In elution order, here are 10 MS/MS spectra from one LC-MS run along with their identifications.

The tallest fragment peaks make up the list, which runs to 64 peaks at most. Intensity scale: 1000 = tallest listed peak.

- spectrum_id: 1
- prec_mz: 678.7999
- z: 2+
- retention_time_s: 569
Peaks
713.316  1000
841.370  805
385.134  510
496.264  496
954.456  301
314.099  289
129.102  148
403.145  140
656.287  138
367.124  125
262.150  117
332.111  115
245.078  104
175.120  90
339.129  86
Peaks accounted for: 713.316 is y6, 841.370 is y7, 385.134 is b4-H2O, 496.264 is y4, 954.456 is y8, 314.099 is b3-H2O, 403.145 is b4, 656.287 is y5, 262.150 is y2, 332.111 is b3, 245.078 is b2, 175.120 is y1
Sequence: EDSALQGC(cam)PHSR
Confidence in the match: 0.99
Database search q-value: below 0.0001 | Neutral mass: 1355.585 Da

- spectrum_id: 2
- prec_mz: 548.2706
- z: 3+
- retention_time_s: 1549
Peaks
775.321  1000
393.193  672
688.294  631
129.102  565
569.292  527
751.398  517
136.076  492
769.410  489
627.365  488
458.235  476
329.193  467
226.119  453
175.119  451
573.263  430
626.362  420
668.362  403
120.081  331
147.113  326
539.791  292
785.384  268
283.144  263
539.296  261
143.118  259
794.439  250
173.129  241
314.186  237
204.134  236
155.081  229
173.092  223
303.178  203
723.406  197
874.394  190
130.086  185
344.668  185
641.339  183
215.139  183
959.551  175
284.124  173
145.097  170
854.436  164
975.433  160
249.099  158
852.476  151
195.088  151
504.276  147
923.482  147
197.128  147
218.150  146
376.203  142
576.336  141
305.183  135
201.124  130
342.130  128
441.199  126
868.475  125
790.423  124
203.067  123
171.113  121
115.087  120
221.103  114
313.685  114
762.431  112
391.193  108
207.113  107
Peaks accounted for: 775.321 is y7, 688.294 is y6, 569.292 is b5, 751.398 is b7-H2O, 769.410 is b7, 458.235 is y4, 329.193 is y3, 175.119 is y1, 573.263 is y5, 668.362 is b6, 874.394 is y8, 284.124 is internal-EGP, 975.433 is y9, 376.203 is b7-H2O(2+), 342.130 is internal-PED, 441.199 is internal-PEDV, 868.475 is b8
Sequence: KPEDVVTVSDDEGPR
Confidence in the match: 0.99
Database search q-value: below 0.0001 | Neutral mass: 1641.790 Da
Probably co-isolated: ATEAFSATVAK (2+, m/z 548.29): 147.113 is y1, 173.092 is b2, 218.150 is y2, 576.336 is y6, 723.406 is y7, 794.439 is y8, 923.482 is y9

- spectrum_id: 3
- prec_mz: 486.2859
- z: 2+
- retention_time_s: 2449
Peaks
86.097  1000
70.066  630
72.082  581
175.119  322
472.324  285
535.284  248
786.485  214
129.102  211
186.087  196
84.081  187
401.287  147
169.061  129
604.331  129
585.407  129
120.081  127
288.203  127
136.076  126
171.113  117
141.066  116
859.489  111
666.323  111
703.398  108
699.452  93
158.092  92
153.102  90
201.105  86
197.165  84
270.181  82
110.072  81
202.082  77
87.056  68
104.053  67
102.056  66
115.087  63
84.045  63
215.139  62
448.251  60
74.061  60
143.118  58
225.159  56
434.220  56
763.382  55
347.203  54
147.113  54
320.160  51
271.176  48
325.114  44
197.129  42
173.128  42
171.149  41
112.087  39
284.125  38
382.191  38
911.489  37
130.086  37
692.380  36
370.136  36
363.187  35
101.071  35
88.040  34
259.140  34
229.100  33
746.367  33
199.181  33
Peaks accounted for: 86.097 is imm. L/I, 175.119 is y1, 472.324 is y4, 786.485 is y7, 186.087 is b2, 401.287 is y3, 169.061 is b2-NH3, 585.407 is y5, 288.203 is y2, 699.452 is y6, 158.092 is a2, 87.056 is imm. N, 271.176 is y2-NH3, 112.087 is imm. R-NH3, 370.136 is b4-NH3
Sequence: ANSNLAILR
Confidence in the match: 0.99
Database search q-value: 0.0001 | Neutral mass: 970.557 Da
Probably co-isolated: IGVVGLASEK (2+, m/z 486.79): 147.113 is y1, 171.113 is b2, 270.181 is b3, 363.187 is y3, 604.331 is y6, 703.398 is y7, 859.489 is y9

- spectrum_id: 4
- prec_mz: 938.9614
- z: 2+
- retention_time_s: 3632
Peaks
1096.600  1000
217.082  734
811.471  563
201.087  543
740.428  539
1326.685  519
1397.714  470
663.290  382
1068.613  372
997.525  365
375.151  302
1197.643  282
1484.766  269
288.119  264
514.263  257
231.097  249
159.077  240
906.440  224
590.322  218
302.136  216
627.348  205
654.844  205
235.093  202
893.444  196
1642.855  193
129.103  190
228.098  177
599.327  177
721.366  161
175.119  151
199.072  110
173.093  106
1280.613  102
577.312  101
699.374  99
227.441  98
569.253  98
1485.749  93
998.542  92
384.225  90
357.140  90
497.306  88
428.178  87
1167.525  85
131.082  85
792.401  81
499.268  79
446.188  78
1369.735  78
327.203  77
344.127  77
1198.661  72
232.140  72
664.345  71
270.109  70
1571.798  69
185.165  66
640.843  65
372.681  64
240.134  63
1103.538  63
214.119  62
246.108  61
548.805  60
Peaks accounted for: 1096.600 is b10, 217.082 is y2-H2O, 811.471 is b7, 201.087 is internal-AE, 740.428 is b6, 1326.685 is b12, 1397.714 is b13, 1068.613 is a10, 997.525 is b9, 375.151 is y4-H2O, 1197.643 is b11, 1484.766 is b14, 288.119 is y3-H2O, 514.263 is b4, 231.097 is internal-TE, 159.077 is internal-AS, 590.322 is b11-H2O(2+), 302.136 is internal-TEA, 627.348 is b5, 654.844 is b12-H2O(2+), 235.093 is y2, 1642.855 is b16, 228.098 is internal-ASS-H2O, 599.327 is b11(2+), 173.093 is internal-AE-CO, 699.374 is b13(2+), 131.082 is internal-AS-CO, 499.268 is b9(2+), 1369.735 is a13, 1571.798 is b15, 246.108 is internal-ASS, 548.805 is b10(2+)
Sequence: LREDLLAEGVTEASSAES
Confidence in the match: 0.99
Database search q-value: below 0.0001 | Neutral mass: 1875.908 Da

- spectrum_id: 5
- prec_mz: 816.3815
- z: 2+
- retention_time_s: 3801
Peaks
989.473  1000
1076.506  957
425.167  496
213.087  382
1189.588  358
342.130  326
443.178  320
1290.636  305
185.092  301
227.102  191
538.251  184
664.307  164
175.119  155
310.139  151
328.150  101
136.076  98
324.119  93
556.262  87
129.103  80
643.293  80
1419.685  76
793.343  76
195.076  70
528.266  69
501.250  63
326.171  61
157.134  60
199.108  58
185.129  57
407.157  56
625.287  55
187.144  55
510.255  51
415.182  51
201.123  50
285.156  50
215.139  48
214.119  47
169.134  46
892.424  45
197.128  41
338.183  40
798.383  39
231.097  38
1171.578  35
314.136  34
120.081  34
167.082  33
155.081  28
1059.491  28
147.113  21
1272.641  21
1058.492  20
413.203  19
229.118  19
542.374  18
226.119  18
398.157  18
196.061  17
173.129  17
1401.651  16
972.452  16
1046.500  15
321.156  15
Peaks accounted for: 989.473 is y7, 1076.506 is y8, 425.167 is b4-H2O, 213.087 is b2, 1189.588 is y9, 342.130 is b3, 443.178 is b4, 1290.636 is y10, 185.092 is a2, 227.102 is internal-PE, 538.251 is b5-H2O, 664.307 is y4, 175.119 is y1, 310.139 is internal-PET-H2O, 328.150 is internal-PET, 136.076 is imm. Y, 324.119 is b3-H2O, 556.262 is b5, 643.293 is b6, 1419.685 is y11, 195.076 is b2-H2O, 528.266 is a5, 501.250 is y3, 326.171 is internal-PVE, 199.108 is internal-PE-CO, 625.287 is b6-H2O, 187.144 is internal-TL-CO, 415.182 is a4, 201.123 is internal-LS, 215.139 is internal-TL, 169.134 is internal-PV-CO, 892.424 is y6, 197.128 is internal-PV, 338.183 is y2, 231.097 is internal-ET, 1171.578 is y9-H2O, 314.136 is a3, 1058.492 is y8-H2O, 413.203 is internal-SPVE, 229.118 is internal-VE, 173.129 is internal-LS-CO, 972.452 is y7-NH3, 321.156 is y2-NH3
Sequence: DPETLSPVEYYYR
Confidence in the match: 0.99
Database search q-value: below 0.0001 | Neutral mass: 1630.748 Da

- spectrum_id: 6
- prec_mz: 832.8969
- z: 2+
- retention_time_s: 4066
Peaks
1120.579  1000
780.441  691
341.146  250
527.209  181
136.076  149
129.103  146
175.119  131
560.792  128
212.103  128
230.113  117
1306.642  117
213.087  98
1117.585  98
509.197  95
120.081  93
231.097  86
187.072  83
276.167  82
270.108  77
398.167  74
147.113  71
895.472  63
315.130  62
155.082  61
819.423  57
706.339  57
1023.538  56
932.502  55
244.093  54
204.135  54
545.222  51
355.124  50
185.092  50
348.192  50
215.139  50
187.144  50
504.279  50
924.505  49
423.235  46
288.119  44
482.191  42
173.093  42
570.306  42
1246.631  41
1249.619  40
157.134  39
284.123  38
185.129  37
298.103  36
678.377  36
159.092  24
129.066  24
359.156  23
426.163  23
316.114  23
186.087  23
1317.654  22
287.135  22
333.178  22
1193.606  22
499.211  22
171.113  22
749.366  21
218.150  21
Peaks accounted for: 1120.579 is y10, 780.441 is y6, 341.146 is b4-H2O, 527.209 is b6-H2O, 175.119 is y1, 560.792 is y10(2+), 212.103 is b3-H2O, 230.113 is b3, 1306.642 is y12, 213.087 is internal-DP, 120.081 is imm. F, 231.097 is internal-TE, 187.072 is internal-EG, 276.167 is y2, 270.108 is internal-TEG-H2O, 398.167 is b5-H2O, 895.472 is y7, 155.082 is internal-PG, 1023.538 is y9, 244.093 is internal-GAD, 545.222 is b6, 185.092 is internal-DP-CO, 423.235 is y3, 288.119 is internal-TEG, 173.093 is internal-AT, 570.306 is y4, 1249.619 is y11, 284.123 is internal-GEP, 298.103 is internal-EGE-H2O, 129.066 is b2, 359.156 is b4, 316.114 is internal-EGE
Sequence: GATEGEPGADPLFFTR
Confidence in the match: 0.99
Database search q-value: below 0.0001 | Neutral mass: 1663.779 Da

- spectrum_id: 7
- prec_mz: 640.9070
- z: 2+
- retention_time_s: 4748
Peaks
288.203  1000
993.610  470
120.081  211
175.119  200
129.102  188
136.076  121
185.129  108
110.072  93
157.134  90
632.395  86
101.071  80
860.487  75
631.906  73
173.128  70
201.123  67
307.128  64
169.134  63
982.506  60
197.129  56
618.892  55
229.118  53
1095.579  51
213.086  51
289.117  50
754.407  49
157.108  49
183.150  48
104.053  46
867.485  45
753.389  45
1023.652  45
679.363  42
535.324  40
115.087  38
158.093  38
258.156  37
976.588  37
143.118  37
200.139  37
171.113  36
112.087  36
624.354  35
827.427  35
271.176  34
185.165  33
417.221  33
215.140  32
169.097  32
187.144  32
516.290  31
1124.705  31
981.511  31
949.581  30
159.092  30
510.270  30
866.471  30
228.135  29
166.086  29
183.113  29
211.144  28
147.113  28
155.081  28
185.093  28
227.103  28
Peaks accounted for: 288.203 is y2, 993.610 is b9, 175.119 is y1, 185.129 is internal-AL, 157.134 is internal-AL-CO, 632.395 is precursor-NH3(2+), 631.906 is precursor-H2O(2+), 201.123 is internal-LD-CO, 229.118 is internal-LD, 157.108 is y1-H2O, 1023.652 is y9, 158.093 is y1-NH3, 258.156 is b2, 976.588 is b9-NH3, 112.087 is imm. R-NH3, 271.176 is y2-NH3, 169.097 is internal-PA, 1124.705 is y10
Sequence: RTPALILLDLR
Confidence in the match: 0.90
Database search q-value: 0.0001 | Neutral mass: 1279.799 Da

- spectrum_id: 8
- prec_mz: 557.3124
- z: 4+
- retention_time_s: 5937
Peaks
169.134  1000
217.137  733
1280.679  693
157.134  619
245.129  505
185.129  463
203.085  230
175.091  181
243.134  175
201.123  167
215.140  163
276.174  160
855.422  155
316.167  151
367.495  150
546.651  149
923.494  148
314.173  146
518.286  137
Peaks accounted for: 217.137 is a2, 1280.679 is y10, 245.129 is b2, 316.167 is b3, 518.286 is y4
Sequence: IMALELFKPFIYNKLEEK
Confidence in the match: 0.90
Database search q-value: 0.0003 | Neutral mass: 2225.220 Da

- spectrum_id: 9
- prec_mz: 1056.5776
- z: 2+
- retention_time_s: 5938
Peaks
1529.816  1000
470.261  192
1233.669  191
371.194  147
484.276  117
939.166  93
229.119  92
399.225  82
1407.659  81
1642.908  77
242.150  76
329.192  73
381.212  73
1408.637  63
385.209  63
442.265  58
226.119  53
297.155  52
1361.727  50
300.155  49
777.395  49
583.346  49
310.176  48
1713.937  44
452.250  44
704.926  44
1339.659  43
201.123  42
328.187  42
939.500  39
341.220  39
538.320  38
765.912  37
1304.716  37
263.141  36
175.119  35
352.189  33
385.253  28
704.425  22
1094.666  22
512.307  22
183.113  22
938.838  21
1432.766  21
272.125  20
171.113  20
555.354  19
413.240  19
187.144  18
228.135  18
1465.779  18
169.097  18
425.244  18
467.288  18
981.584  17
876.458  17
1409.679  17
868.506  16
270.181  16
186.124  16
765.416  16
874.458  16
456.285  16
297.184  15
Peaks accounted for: 1529.816 is y15, 470.261 is b5, 1233.669 is y11, 229.119 is b2, 399.225 is b4, 1642.908 is y16, 242.150 is internal-VAA, 381.212 is b4-H2O, 442.265 is a5, 226.119 is internal-PAG, 297.155 is internal-PAGA, 1361.727 is y13, 777.395 is y7, 583.346 is b6, 310.176 is b3-H2O, 1713.937 is y17, 452.250 is b5-H2O, 201.123 is a2, 328.187 is b3, 341.220 is internal-VVAA, 1304.716 is y12, 175.119 is y1, 385.253 is y3, 1432.766 is y14, 171.113 is internal-VA, 555.354 is a6, 169.097 is internal-PA, 876.458 is y8, 270.181 is internal-VVA, 765.416 is y15(2+)
Sequence: EVVAALPAGAPLFVSSSMPIR
Confidence in the match: 0.99
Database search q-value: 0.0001 | Neutral mass: 2111.141 Da

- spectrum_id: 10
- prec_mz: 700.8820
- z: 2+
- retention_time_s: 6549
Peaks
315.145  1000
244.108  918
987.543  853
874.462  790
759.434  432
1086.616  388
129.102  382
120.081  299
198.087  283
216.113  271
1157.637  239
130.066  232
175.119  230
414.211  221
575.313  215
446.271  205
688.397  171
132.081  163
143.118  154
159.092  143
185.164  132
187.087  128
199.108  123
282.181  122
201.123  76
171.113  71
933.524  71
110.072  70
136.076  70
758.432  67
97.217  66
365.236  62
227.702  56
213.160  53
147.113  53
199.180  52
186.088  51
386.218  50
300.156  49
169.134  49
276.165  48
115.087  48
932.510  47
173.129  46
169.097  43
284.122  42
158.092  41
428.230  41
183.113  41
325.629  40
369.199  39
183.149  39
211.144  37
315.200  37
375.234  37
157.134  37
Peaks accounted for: 315.145 is b3, 244.108 is b2, 987.543 is y9, 874.462 is y8, 759.434 is y7, 1086.616 is y10, 216.113 is a2, 175.119 is y1, 414.211 is b4, 575.313 is y5, 446.271 is y4, 688.397 is y6, 143.118 is internal-AV-CO, 159.092 is imm. W, 185.164 is internal-VI-CO, 201.123 is internal-VT, 171.113 is internal-AV, 213.160 is internal-VI, 386.218 is a4, 300.156 is internal-IDA, 276.165 is y2, 173.129 is internal-VT-CO, 158.092 is y1-NH3, 183.113 is internal-VT-H2O, 375.234 is y3
Sequence: GWAVIDALEAVTR
Confidence in the match: 0.99
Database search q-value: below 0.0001 | Neutral mass: 1399.749 Da

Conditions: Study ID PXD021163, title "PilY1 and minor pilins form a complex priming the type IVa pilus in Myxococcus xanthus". Organism of origin: Myxococcus xanthus DK 1622. Recorded for this sample: strain: DK1622 derivative. The peptides come from proteins digested with trypsin. Data acquired on Q Exactive.